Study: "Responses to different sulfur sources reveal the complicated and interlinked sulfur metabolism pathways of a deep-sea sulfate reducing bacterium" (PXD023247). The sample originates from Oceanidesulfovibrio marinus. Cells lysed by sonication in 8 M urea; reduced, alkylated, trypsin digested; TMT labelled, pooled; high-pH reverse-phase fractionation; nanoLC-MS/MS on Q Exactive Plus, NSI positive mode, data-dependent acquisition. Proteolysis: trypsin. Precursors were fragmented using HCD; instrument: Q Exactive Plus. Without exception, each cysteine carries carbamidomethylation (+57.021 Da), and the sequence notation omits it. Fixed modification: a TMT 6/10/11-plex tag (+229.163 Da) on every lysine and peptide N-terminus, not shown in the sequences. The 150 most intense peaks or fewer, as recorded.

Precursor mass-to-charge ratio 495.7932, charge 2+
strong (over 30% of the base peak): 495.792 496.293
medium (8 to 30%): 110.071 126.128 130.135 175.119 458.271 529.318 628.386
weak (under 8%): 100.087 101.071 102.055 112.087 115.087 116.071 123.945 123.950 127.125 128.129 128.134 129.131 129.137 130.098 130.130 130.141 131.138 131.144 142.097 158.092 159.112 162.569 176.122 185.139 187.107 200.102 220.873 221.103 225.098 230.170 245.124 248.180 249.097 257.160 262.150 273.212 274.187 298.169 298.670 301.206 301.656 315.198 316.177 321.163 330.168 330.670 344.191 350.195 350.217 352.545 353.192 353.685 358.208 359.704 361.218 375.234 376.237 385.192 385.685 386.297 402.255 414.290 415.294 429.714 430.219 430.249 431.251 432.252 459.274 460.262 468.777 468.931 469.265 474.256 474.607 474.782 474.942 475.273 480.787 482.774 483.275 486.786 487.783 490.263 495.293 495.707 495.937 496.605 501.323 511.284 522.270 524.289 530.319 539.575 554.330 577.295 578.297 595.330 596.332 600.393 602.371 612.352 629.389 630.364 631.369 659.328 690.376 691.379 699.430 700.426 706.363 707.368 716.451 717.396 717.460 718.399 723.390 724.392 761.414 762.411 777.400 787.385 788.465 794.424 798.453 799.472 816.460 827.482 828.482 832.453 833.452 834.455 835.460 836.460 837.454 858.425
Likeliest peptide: AISESVR
Match confidence: 0.99
Next best: none
Monoisotopic mass: 989.5708 Da
Backbone bonds with an ion: 6 of 6
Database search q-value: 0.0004
Source protein: MinD/ParA family protein (DQK91_20840, A0A6P1ZDY4)
Position in protein: 217-223
Species: Oceanidesulfovibrio marinus
Neutral mass: 989.572 Da
Peak annotations:
495.79	prec²⁺
496.29	prec²⁺+i
175.12	y1
126.13	tag reporter
130.14	tag reporter
127.13	tag reporter
128.13	tag reporter
131.14	tag reporter
717.40	b5
130.14	tag reporter
129.13	tag reporter
230.17	cleaved tag
630.36	b4
361.22	y3
301.21	b1
158.09	y1-NH3
501.32	b3
330.17	internal ISE
486.79	prec-H2O²⁺
414.29	b2
690.38	y6
112.09	R-NH3 immonium
273.21	a1
718.40	b5+i
816.46	b6
257.16	y2-NH3
577.30	y5
602.37	a4
631.37	b4+i
788.47	a6
578.30	y5+i
274.19	y2
131.14	tag reporter
798.45	b6-H2O
344.19	y3-NH3
490.26	y4
176.12	y1+i
612.35	b4-H2O
386.30	a2
102.06	E immonium
130.13	tag reporter
128.13	tag reporter
415.29	b2+i
129.14	tag reporter
691.38	y6+i
Looks chimeric with: AEVVAQHM[+15.9949]ISR (3+, m/z 495.94): y2 262.15, y3 375.23, b2 430.25, y4 522.27, b3 529.32, b4 628.39, y5 659.33, y6 787.39, b6 827.48, y7 858.43